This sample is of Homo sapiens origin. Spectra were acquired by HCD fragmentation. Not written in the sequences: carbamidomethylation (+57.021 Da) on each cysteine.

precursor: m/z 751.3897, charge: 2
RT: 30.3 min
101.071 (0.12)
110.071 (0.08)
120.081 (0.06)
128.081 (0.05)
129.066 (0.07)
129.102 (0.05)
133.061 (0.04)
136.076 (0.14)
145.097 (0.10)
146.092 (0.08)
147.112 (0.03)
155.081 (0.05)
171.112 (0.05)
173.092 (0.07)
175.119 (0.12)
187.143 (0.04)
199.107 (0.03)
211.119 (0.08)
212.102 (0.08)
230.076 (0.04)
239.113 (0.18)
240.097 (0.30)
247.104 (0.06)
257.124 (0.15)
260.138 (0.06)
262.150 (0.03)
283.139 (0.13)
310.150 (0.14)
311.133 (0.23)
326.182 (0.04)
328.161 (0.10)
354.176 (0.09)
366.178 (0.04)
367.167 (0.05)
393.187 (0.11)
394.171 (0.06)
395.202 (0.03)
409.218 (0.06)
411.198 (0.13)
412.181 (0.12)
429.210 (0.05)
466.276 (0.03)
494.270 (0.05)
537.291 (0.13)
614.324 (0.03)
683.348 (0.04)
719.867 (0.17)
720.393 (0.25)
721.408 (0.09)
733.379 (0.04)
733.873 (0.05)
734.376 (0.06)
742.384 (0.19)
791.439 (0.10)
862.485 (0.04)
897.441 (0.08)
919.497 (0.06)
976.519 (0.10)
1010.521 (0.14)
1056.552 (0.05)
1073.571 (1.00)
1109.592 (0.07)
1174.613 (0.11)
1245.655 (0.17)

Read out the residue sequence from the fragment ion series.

Since the precursor at m/z 751.3897 has charge 2+, its neutral mass is 1500.765 Da.

The y series goes from the C-terminus, and its starting value is water plus a proton (19.018):
y1 175.119: +156.101 = R
y2 262.150: +87.031 = S
y3 409.218: +147.068 = F
y 791.439: +382.221 = residues not identified by this step
y 919.497: +128.058 = perhaps Q, or A + G (order unknown)
y 976.519: +57.022 = G
y 1073.571: +97.052 = P
y 1174.613: +101.042 = T
y 1245.655: +71.042 = A
The gap from the last y ion to the whole peptide (MH+) is 256.12, which corresponds to perhaps Q + Q

b-ion series, N-terminus onward, starting at 1.007 (a proton):
b2 257.124: +256.117 = perhaps Q + Q
b3 328.161: +71.037 = A
b4 429.210: +101.049 = T

Result: [256.117]ATPG[128.058][382.221]FSR, incomplete where a mass is shown.

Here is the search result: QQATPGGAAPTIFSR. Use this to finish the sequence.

QQ accounts for the 256.117 gap (calc. 256.117).
GA accounts for the 128.058 gap (calc. 128.059).
APTI accounts for the 382.221 gap (calc. 382.222).
Total: 1500.768 Da calculated, 1500.765 Da from the precursor.

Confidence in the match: 99%
Identified fragments: 175.119 -> y1, 262.150 -> y2, 409.218 -> y3, 791.439 -> y7, 919.497 -> y9, 976.519 -> y10, 1073.571 -> y11, 537.291 -> y11++, 1174.613 -> y12, 1245.655 -> y13, 257.124 -> b2, 328.161 -> b3, 429.210 -> b4, 1056.552 -> y11-NH3, 614.324 -> y13-H2O++, 239.113 -> b2-H2O, 240.097 -> b2-NH3, 310.150 -> b3-H2O, 311.133 -> b3-NH3, 411.198 -> b4-H2O, 412.181 -> b4-NH3, 101.071 -> a1, 742.384 -> precursor-H2O++, 129.066 -> internal GA, 145.097 -> internal AT-CO, 155.081 -> internal PG, 171.112 -> internal TP-CO, 173.092 -> internal AT, 199.107 -> internal TP, 212.102 -> internal PGG, 283.139 -> internal PGGA, 354.176 -> internal PGGAA, 120.081 -> immonium F